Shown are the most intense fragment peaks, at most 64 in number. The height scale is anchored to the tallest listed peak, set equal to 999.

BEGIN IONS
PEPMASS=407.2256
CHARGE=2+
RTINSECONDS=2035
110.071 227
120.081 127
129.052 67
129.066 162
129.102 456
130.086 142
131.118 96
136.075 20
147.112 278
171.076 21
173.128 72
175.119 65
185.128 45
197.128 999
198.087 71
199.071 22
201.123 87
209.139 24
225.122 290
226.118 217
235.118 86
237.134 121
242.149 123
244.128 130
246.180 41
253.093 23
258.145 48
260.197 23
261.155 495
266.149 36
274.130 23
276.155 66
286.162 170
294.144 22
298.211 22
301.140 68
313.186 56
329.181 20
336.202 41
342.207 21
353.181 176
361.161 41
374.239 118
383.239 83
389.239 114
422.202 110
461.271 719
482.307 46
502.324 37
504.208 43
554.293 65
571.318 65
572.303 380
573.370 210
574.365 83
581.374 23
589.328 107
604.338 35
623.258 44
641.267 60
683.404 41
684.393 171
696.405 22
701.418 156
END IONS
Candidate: [-17.0265]-QIQSLNK
Estimated probability: 99%
From protein: Mediator of RNA polymerase II transcription subunit 8 (MED8, Q96G25)
Residues: 139-145
Protein's organism: Homo sapiens
Observed mass: 812.437 Da
Ion assignments:
mz,ion
197.128,a2
461.271,y4
261.155,y2
129.102,y1-H2O
572.303,y5-NH3
225.122,b2
147.112,y1
353.181,b3
286.162,y5-H2O 2+
130.086,y1-NH3
244.128,y2-NH3
242.149,int(IQ)
374.239,y3
422.202,b4-H2O
589.328,y5
201.123,int(SL)
173.128,int(SL-CO)
571.318,y5-H2O
329.181,int(IQS)

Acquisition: In terms of species, the sample is from Homo sapiens. The protease used was trypsin. MS/MS fragmentation: HCD.